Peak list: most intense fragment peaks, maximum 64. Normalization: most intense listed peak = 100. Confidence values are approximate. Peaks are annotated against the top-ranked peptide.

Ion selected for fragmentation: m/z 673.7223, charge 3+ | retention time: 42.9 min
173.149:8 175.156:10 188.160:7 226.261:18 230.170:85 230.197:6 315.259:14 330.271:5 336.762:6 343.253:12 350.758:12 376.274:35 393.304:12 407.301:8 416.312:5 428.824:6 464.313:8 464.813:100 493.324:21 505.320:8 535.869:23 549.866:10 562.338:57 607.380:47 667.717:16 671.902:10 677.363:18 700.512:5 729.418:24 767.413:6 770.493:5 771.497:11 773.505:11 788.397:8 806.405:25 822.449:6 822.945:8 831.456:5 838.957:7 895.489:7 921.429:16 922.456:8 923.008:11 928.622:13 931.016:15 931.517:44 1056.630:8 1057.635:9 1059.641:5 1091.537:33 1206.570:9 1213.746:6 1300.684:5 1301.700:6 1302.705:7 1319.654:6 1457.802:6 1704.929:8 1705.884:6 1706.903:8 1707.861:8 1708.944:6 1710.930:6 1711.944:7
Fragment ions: {"cleaved tag": 230.17, "a1": 315.26, "b1": 343.25, "b2++": 350.76, "y1": 376.27, "b3++": 407.30, "b4++": 464.81, "b5++": 493.32, "y2": 505.32, "b6++": 549.87, "y3": 562.34, "b7++": 607.38, "parent-H2O+++": 667.72, "b8++": 671.90, "y4": 677.36, "b2": 700.51, "b9++": 729.42, "y5-H2O": 788.40, "y5": 806.41, "b11++": 822.45, "b11++ iso1": 822.95, "y11++": 838.96, "y6": 921.43, "b4": 928.62, "y8": 1091.54, "y9": 1206.57, "b7": 1213.75, "y10": 1319.65, "b9": 1457.80}
Putative IDs: {"[+229.1629]-LK[+229.1629]LDGLDEDGEK[+229.1629]": "99%"}
Calculated mass: 2018.1504 Da
Precursor error: -2.6 ppm
Matched intensity: 66%
Source protein: Alpha-2-macroglobulin receptor-associated protein (LRPAP1, P30533)
Measured neutral mass: 2018.145 Da

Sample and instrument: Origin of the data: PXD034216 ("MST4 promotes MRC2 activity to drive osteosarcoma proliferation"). Species of origin: Homo sapiens. The sample: strain: SaOS-2; material: osteosarcoma cells; tmt mix: MST4 overexpression and empty vector control, three replicates each. Enzyme used for proteolysis: trypsin. Acquisition details: instrument Orbitrap Fusion, fragmentation HCD.